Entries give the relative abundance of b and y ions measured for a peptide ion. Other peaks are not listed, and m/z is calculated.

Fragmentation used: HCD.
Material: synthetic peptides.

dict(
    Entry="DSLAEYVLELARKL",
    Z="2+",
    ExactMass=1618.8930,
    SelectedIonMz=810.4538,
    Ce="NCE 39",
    peak_list={260.197: (1016, "y2"), 316.150: (959, "b3"), 387.187: (808, "b4"), 487.335: (1682, "y4"), 600.419: (5122, "y5"), 729.462: (4368, "y6"), 842.546: (10000, "y7"), 941.614: (7559, "y8"), 1104.678: (4729, "y9"), 1233.720: (3120, "y10"), 1304.757: (1448, "y11")}
)

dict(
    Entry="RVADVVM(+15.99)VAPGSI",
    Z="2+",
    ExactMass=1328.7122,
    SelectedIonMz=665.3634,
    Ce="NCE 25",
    peak_list={132.102: (70, "y1"), 219.134: (530, "y2"), 256.177: (25, "b2"), 276.155: (145, "y3"), 320.692: (23, "b6(2+)"), 373.208: (10000, "y4"), 394.210: (1184, "b7(2+)"), 442.241: (139, "b4"), 443.744: (1209, "b8(2+)"), 444.245: (1471, "y5"), 479.263: (897, "b9(2+)"), 527.789: (112, "b10(2+)"), 541.309: (132, "b5"), 543.314: (41, "y6"), 556.300: (65, "b11(2+)"), 599.816: (104, "b12(2+)"), 640.378: (385, "b6"), 690.349: (75, "y7"), 787.413: (585, "b7"), 789.417: (21, "y8"), 886.482: (991, "b8"), 957.519: (7842, "b9"), 1111.593: (157, "b11"), 1198.625: (73, "b12")}
)

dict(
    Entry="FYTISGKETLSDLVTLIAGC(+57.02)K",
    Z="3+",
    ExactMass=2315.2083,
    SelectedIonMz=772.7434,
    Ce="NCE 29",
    peak_list={147.113: (1533, "y1"), 311.139: (2153, "b2"), 364.165: (3564, "y3"), 412.187: (1414, "b3"), 435.202: (3701, "y4"), 548.286: (4907, "y5"), 661.370: (4194, "y6"), 671.830: (2954, "b12(2+)"), 762.418: (10000, "y7"), 861.486: (7188, "y8"), 896.480: (1130, "y17(2+)"), 974.570: (2021, "y9"), 1003.546: (4438, "y19(2+)"), 1027.510: (1895, "b9"), 1085.077: (2393, "y20(2+)"), 1140.594: (1316, "b10"), 1342.652: (3438, "b12")}
)

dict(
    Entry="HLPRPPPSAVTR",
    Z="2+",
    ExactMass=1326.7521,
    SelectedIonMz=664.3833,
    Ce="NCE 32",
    peak_list={175.119: (5713, "y1"), 251.150: (10000, "b2"), 276.167: (450, "y2"), 412.735: (1549, "y8(2+)"), 477.269: (778, "b9(2+)"), 504.304: (3679, "b4"), 526.804: (863, "b10(2+)"), 539.312: (9604, "y10(2+)"), 577.327: (427, "b11(2+)"), 595.854: (1276, "y11(2+)"), 630.357: (496, "y6"), 824.462: (9727, "y8"), 953.532: (880, "b9"), 1052.600: (840, "b10"), 1077.616: (447, "y10"), 1153.648: (1044, "b11")}
)

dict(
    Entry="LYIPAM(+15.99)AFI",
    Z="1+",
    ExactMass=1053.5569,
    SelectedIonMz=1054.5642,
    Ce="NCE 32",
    peak_list={277.155: (8179, "b2"), 279.170: (1938, "y2"), 350.207: (615, "y3"), 390.239: (819, "b3"), 487.292: (508, "b4"), 497.243: (1572, "y4"), 558.329: (325, "b5"), 568.280: (319, "y5"), 665.333: (10000, "y6"), 705.364: (252, "b6"), 776.401: (295, "b7"), 778.417: (1334, "y7")}
)

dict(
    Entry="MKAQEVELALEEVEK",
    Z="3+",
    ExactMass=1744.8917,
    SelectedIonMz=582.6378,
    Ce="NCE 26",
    peak_list={147.113: (789, "y1"), 260.143: (542, "b2"), 276.155: (792, "y2"), 294.644: (152, "b5(2+)"), 331.180: (149, "b3"), 344.178: (537, "b6(2+)"), 373.700: (1783, "y6(2+)"), 375.224: (970, "y3"), 408.700: (1576, "b7(2+)"), 459.238: (385, "b4"), 465.242: (1770, "b8(2+)"), 465.761: (1110, "y8(2+)"), 500.760: (616, "b9(2+)"), 504.266: (1621, "y4"), 588.281: (1377, "b5"), 633.309: (6948, "y5"), 686.345: (312, "b12(2+)"), 687.349: (1807, "b6"), 746.393: (9863, "y6"), 800.400: (157, "b14(2+)"), 807.933: (334, "y14(2+)"), 816.392: (6123, "b7"), 817.430: (10000, "y7"), 929.476: (2700, "b8"), 930.514: (3909, "y8"), 1000.513: (2759, "b9"), 1059.557: (1694, "y9"), 1113.597: (99, "b10")}
)

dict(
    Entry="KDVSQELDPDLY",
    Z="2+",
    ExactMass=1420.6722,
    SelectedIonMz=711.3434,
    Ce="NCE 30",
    peak_list={182.081: (4285, "y1"), 244.129: (356, "b2"), 295.165: (2783, "y2"), 343.198: (1232, "b3"), 344.169: (196, "b6(2+)"), 400.711: (123, "b7(2+)"), 410.192: (99, "y3"), 430.230: (443, "b4"), 458.225: (654, "b8(2+)"), 506.751: (282, "b9(2+)"), 507.245: (3284, "y4"), 558.288: (931, "b5"), 564.264: (487, "b10(2+)"), 620.806: (390, "b11(2+)"), 622.272: (519, "y5"), 687.331: (1718, "b6"), 800.415: (2856, "b7"), 864.399: (51, "y7"), 915.442: (10000, "b8"), 1012.495: (183, "b9"), 1127.521: (9336, "b10"), 1240.606: (1542, "b11")}
)